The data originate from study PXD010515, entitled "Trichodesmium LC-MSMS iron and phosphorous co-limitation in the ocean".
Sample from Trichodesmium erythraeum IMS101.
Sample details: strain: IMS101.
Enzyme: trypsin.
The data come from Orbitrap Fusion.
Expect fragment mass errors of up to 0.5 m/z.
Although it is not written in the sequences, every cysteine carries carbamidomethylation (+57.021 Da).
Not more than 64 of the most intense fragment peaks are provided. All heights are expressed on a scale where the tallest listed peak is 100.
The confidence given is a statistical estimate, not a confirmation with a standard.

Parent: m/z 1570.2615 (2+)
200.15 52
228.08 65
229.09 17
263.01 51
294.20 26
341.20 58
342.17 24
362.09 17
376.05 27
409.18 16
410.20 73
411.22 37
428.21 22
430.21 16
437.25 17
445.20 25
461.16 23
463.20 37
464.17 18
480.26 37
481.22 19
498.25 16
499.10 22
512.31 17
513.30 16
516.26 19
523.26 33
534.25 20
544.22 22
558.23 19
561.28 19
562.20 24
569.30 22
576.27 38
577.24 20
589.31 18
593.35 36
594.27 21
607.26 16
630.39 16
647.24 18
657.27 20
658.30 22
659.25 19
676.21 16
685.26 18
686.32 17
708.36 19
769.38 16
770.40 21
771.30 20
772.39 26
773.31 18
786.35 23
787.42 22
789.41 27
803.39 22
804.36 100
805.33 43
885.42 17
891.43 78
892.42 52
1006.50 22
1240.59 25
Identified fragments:
- y7, 804.36
- y8, 891.43
- b4-18, 410.20
- b2, 228.08
- b3, 341.20
- y8 isotope, 892.42
- a2, 200.15
- y7 isotope, 805.33
- y5-17, 576.27
- y4-17, 463.20
- y4, 480.26
- y5, 593.35
- b5-18, 523.26
- y2, 294.20
- y11, 1240.59
- b7-17, 786.35
- b4, 428.21
- y9, 1006.50
- b7, 803.39
- y5-17 isotope, 577.24
- b8-17, 885.42
First choice: NILSLM(+15.99)DVPSTVLADNAESFDSPNLGEFK (prob. 0.90)
Modifications: oxidation on M6
Formula: C137H215N33O49S
Share of listed intensity explained: 50%
Bond coverage: 11 of 28
Protein match: Nitrogenase molybdenum-iron protein beta chain (nifK, O84930)
Position in protein: 238-266
Taxon: Trichodesmium erythraeum
Measured neutral mass: 3138.508 Da
Stretches of unproven order: N1-I2, L5-D7, V8-E18, S19-F20, P23-N24, G26-E27, F28-K29